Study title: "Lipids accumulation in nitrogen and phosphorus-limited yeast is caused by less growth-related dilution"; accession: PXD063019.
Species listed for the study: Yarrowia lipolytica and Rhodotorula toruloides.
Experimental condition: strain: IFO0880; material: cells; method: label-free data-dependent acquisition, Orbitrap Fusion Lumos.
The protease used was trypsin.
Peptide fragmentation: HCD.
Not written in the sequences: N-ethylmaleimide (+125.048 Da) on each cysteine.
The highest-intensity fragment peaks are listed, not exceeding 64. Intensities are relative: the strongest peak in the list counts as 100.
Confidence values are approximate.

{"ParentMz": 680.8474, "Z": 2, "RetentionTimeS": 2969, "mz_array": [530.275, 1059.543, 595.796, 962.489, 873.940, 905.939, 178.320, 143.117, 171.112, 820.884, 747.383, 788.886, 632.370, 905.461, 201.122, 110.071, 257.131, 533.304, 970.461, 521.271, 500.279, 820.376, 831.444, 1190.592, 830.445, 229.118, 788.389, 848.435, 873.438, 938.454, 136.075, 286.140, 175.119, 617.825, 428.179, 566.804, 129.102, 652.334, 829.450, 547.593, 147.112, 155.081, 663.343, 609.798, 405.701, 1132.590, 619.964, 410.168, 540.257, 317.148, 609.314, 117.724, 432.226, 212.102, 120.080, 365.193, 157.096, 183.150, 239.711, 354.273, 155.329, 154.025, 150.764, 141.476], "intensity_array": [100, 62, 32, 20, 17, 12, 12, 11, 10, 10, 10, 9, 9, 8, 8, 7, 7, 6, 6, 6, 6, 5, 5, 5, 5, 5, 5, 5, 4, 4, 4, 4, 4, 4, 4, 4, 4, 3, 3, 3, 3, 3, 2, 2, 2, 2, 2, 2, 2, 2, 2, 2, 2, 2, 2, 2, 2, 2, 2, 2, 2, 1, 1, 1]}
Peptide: AVMPGGTDVSASLR
Estimated confidence: almost certain, 99%
Other candidates: none
Modified residues: none
Theoretical neutral mass: 1359.6816 Da
Matched intensity: 61%
Backbone bonds with an ion: 7 of 13
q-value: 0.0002
Measured neutral mass: 1359.680 Da
Specificity: one end was not made by the enzyme
Peak annotations: 143.12 (a2), 155.08 (int(PG)), 171.11 (b2), 175.12 (y1), 201.12 (int(SL)), 212.10 (int(PGG)), 365.19 (y7-H2O 2+), 428.18 (int(PGGTD)), 521.27 (y11-H2O 2+), 530.28 (y11 2+), 533.30 (y5), 595.80 (y12 2+), 632.37 (y6), 830.45 (y8-H2O), 831.44 (y8-H2O isotope), 905.46 (y9), 962.49 (y10), 1059.54 (y11), 1190.59 (y12)